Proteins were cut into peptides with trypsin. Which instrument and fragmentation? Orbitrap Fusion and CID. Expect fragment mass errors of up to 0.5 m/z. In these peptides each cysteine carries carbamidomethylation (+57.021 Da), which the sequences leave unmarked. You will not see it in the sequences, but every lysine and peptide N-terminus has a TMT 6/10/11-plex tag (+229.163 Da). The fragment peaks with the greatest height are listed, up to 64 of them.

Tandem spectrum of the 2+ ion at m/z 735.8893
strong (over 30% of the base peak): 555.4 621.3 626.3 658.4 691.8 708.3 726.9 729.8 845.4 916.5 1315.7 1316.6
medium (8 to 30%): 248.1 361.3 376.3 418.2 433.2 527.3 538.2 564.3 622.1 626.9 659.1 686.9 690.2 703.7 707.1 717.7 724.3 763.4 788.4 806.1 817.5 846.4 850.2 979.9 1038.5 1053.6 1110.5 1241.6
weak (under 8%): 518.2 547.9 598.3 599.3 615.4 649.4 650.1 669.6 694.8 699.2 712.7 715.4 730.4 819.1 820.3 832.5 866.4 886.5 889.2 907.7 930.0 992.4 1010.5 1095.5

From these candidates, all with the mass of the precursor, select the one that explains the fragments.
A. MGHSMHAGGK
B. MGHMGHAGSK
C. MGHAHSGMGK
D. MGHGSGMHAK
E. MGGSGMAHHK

Choose C, MGHAHSGMGK.

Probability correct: 99%
Peak annotations: 361.3 -> b1+; 376.3 -> y1+; 418.2 -> b2+; 433.2 -> y2+; 518.2 -> y8-H2O++; 527.3 -> a3+ or y8++; 538.2 -> b3-NH3+; 555.4 -> b3+; 564.3 -> y3+; 598.3 -> a4+; 621.3 -> y4+; 626.3 -> b4+; 708.3 -> y5+; 726.9 -> precursor-H2O++; 763.4 -> b5+; 832.5 -> b6-H2O+; 845.4 -> y6+; 846.4 -> y6+ iso1; 916.5 -> y7+; 1010.5 -> a8+; 1038.5 -> b8+; 1053.6 -> y8+; 1095.5 -> b9+; 1110.5 -> y9+